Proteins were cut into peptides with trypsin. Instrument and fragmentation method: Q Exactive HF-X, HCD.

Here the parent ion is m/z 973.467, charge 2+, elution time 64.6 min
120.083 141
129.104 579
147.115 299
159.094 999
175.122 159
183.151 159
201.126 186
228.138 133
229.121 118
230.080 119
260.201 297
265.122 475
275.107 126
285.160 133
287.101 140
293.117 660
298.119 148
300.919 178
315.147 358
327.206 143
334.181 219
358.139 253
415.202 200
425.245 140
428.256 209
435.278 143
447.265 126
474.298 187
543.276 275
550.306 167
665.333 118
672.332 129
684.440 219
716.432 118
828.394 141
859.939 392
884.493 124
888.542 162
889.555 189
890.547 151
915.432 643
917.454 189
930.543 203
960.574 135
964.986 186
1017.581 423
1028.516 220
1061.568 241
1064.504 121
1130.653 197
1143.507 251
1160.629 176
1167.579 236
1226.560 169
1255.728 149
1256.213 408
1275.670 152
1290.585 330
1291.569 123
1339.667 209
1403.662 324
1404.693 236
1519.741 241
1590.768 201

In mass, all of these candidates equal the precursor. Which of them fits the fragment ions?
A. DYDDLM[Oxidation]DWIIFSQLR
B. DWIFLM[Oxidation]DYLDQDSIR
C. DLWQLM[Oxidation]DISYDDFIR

Candidate C: DLWQLM[Oxidation]DISYDDFIR. For the b and y ions, the match counts are 1 for A, 2 for B and 11 for C.

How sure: firm, 99%
Interpreted peaks:
immonium W: 159.094
y7: 915.432
y10: 1290.585
y11: 1403.662
y8: 1028.516
y11-CH4SO: 1339.667
b3: 415.202
a2: 201.126
y4: 550.306
y1: 175.122
y3: 435.278
y6: 828.394
immonium F: 120.083
b2: 229.121
y5: 665.333